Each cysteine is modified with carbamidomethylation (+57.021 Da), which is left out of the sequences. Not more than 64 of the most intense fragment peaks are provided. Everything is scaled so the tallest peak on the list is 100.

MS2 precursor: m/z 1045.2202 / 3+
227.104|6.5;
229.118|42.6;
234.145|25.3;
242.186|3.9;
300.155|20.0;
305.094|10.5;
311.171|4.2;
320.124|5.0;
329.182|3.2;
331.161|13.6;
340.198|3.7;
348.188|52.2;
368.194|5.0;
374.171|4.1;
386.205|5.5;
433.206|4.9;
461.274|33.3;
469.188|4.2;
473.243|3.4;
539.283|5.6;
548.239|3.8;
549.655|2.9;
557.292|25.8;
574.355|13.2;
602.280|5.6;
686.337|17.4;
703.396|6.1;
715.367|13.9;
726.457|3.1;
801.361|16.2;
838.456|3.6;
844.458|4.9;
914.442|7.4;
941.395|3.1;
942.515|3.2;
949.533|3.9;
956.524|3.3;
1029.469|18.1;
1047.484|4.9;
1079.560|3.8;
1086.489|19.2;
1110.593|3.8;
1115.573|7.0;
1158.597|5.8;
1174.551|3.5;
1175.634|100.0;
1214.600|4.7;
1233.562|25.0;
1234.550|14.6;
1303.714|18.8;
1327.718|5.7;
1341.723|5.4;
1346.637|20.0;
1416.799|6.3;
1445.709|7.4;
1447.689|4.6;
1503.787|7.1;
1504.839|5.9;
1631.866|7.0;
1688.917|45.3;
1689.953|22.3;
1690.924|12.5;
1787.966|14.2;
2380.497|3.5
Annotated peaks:
234.145  y2 +SK
348.188  y3 +N
461.274  y4 +I
574.355  y5 +I
703.396  y6 +E
949.533  y8 +FV
1175.634  y10 +PE
1303.714  y11 +K
1416.799  y12 +L
1688.917  y16
1787.966  y17 +V
1110.593  y21++
229.118  b2 +DL
300.155  b3 +A
557.292  b5 +KE
686.337  b6 +E
801.361  b7 +D
914.442  b8 +I
1029.469  b9 +D
1086.489  b10 +G
1233.562  b11 +F
1346.637  b12 +L
1445.709  b13 +V
331.161  y3-NH3
1158.597  y10-NH3
942.515  y18-NH3++
539.283  b5-H2O
227.104  internal PE
242.186  internal LK
311.171  internal AKE-H2O
320.124  internal DGF
329.182  internal AKE
374.171  internal PEF
433.206  internal IDGF
602.280  internal PEFVE
715.367  internal PEFVEI
Leading candidate: DLAKEEDIDGFLVGGASLKPEFVEIINSK
Certainty: 99%
Mods: none; Calculated mass: 3132.6231 Da; Explained intensity: 79%; Cleavages seen: 20 of 28; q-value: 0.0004; Source protein: Triosephosphate isomerase (SMACR_02004, A0A8S8ZJU5); Location: 221-249; Taxon: Sordaria macrospora; Observed mass: 3132.639 Da

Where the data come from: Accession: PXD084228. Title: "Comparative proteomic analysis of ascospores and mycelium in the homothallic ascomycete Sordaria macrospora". The sample was taken from Sordaria macrospora. Recorded for this sample: genotype: wild type; medium: SWG medium. Proteolysis was carried out with trypsin. Instrument: Q Exactive HF, HCD.